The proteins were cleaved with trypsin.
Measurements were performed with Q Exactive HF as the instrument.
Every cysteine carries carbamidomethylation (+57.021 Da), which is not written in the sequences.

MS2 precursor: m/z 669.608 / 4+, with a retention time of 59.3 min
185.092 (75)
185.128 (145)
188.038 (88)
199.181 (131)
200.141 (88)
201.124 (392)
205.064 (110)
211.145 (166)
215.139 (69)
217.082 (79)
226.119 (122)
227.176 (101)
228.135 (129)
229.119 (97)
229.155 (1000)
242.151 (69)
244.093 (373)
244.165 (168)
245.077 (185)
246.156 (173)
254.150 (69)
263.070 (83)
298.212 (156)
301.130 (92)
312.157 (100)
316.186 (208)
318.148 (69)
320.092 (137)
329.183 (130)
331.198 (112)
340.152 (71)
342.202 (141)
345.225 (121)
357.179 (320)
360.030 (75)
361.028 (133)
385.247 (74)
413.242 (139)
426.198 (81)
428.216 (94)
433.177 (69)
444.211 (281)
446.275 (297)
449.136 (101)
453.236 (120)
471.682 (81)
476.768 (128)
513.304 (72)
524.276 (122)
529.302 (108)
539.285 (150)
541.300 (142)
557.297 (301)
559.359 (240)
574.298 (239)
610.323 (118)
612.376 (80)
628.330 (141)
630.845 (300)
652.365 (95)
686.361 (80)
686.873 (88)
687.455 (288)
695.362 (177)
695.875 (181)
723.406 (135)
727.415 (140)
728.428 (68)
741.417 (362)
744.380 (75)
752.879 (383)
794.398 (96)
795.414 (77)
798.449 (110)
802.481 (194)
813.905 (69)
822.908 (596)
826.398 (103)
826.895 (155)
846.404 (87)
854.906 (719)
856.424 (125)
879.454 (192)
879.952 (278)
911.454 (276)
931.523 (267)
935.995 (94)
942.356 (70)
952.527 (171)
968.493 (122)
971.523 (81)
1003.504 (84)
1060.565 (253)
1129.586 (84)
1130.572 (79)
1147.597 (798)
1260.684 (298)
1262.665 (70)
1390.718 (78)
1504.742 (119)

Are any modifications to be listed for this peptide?
Yes, the peptide is modified: oxidation on M11.

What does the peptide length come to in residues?
Length: 24 residues.

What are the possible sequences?
SLQDIIAILGM[+15.9949]DELSEEDKLTVAR
Certainty: very high

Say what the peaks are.
IA internal 185.128 | II-28 internal 199.181 | b2 201.124 | GM[+15.9949] internal 205.064 | LT internal 215.139 | SE internal 217.082 | II internal 227.176 | DI internal 229.119 | LQ internal 242.151 | QD internal 244.093 | DE internal 245.077 | y2 246.156 | M[+15.9949]D internal 263.070 | IIA internal 298.212 | b3-17 312.157 | LGM[+15.9949] internal 318.148 | GM[+15.9949]D internal 320.092 | b3 329.183 | DII internal 342.202 | y3 345.225 | LQD internal 357.179 | LTVA internal 385.247 | DIIA internal 413.242 | b4-18 426.198 | LGM[+15.9949]D internal 433.177 | b4 444.211 | y4 446.275 | GM[+15.9949]DE internal 449.136 | a5 529.302 | b5-18 539.285 | b5 557.297 | y5 559.359 | y10(2+) 574.298 | y11(2+) 630.845 | b6-18 652.365 | y12-18(2+) 686.361 | y6 687.455 | y12(2+) 695.362 | b7-18 723.406 | b7 741.417 | y13(2+) 752.879 | y14-64(2+) 794.398 | y7 802.481 | y15-64(2+) 822.908 | y14(2+) 826.398 | y14(2+) 13C 826.895 | y15-17(2+) 846.404 | y15(2+) 854.906 | y16-64(2+) 879.454 | y16-64(2+) 13C 879.952 | y16(2+) 911.454 | y8 931.523 | y18(2+) 1003.504 | y9 1060.565 | y10-18 1129.586 | y10-17 1130.572 | y10 1147.597 | y11 1260.684 | y13 1504.742

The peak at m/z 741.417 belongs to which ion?
The peak at m/z 741.417 belongs to b7, i.e. the first 7 residues (SLQDIIA), charge 1+.

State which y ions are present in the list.
y2, y3, y4, y5, y6, y7, y8, y9, y10, y11, y12, y13, y14, y15, y16 and y18.

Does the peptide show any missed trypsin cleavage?
Missed cleavages: 1; C-terminal to K19.

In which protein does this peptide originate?
ATP synthase subunit beta (A0A1P9FG40, Locusta migratoria), residues 430 to 453 (other genes whose proteins hold it: 2).